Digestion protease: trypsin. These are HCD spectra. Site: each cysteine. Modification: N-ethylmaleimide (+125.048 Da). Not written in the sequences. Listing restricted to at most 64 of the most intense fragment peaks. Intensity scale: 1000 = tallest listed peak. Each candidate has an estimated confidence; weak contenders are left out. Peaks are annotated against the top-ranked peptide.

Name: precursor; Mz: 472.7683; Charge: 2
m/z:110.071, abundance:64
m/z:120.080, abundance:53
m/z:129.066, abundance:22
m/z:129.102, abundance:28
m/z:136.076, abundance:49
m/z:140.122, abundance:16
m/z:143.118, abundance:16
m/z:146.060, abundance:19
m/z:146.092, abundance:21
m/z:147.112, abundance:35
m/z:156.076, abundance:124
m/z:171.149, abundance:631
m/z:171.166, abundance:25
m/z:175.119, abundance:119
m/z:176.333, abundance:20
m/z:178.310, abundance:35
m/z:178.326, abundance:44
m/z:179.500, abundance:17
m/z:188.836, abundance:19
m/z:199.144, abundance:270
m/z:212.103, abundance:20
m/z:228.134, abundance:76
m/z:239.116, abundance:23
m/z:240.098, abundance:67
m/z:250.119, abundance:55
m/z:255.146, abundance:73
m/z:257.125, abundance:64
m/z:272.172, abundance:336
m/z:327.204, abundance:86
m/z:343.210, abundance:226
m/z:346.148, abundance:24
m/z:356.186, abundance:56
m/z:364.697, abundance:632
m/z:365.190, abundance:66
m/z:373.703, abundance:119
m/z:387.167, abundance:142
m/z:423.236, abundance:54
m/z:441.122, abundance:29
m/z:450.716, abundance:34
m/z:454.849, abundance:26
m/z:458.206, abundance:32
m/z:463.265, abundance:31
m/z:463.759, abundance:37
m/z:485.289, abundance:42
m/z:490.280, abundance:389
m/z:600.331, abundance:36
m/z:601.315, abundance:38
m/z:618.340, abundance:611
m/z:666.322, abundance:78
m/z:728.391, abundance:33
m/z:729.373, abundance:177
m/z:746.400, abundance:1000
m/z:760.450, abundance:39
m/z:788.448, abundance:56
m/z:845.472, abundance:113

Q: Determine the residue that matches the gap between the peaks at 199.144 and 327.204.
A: Delta = 128.060; match: glutamine (Q) (residue mass 128.059).

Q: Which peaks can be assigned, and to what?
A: y_1 at 175.119, y_2 at 272.172, y_3 at 343.210, y_4 at 490.280, y_5 at 618.340, y_6 at 746.400, y_6++ at 373.703, y_7 at 845.472, y_7++ at 423.236, b_2 at 199.144, b_3 at 327.204, y_2-NH3 at 255.146, y_5-NH3 at 601.315, y_6-NH3 at 729.373, y_6-NH3++ at 365.190, a_2 at 171.149, prec-H2O++ at 463.759, internal VQ at 228.134, internal QQ at 257.125, immonium F at 120.080

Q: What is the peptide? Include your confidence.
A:
#1 VVQQFAPR (prob. 99%)